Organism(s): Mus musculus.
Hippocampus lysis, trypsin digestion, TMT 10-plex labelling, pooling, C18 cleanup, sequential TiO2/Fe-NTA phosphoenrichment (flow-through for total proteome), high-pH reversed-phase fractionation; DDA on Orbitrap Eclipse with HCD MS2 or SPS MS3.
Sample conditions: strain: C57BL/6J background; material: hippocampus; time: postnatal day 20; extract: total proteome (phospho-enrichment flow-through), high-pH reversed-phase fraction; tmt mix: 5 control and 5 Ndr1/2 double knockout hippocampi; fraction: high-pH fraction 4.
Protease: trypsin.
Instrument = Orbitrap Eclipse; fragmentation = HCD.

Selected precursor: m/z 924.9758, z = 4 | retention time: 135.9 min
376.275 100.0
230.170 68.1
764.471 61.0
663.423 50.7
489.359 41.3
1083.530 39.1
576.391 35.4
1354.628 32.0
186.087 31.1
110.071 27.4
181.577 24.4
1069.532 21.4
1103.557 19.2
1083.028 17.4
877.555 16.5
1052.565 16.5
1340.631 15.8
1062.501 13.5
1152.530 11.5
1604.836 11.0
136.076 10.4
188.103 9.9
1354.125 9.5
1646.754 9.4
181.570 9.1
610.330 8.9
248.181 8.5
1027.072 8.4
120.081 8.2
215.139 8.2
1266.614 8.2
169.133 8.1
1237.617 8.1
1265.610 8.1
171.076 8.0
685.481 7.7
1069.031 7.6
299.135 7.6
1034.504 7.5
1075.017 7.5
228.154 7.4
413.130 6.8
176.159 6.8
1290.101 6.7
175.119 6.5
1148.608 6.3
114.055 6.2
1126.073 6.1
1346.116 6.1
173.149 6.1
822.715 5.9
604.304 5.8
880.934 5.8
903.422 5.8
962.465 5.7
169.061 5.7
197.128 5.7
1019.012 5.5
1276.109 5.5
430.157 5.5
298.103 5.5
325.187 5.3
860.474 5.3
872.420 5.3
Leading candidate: (+42.01)-AGQEDPVQREIHQDWANREYIEIITSSIK(+229.16) (confidence 90%)
Mods: acetylation on the N-terminus and a TMT 6/10/11-plex tag on K29
Calculated monoisotopic mass: 3695.8746 Da
Precursor error: -0.1 ppm
Bonds covered: 12 of 28
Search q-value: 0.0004
Species: Mus musculus
Order not fixed by the main ion series: E4-E10, H12-E22
Peaks accounted for: {"immonium H": 110.07, "b1": 114.06, "immonium Y": 136.08, "int(PV-CO)": 169.13, "b2": 171.08, "int(GQ)": 186.09, "int(PV)": 197.13, "int(IT)": 215.14, "intact tag": 230.17, "b3": 299.14, "int(PVQ)": 325.19, "y1": 376.28, "int(GQED)": 430.16, "y2": 489.36, "y3": 576.39, "int(PVQRE)": 610.33, "y4": 663.42, "y5": 764.47, "y6": 877.56, "b10": 1152.53, "a11": 1237.62, "b11": 1265.61, "b11+i": 1266.61, "b22²⁺": 1354.13}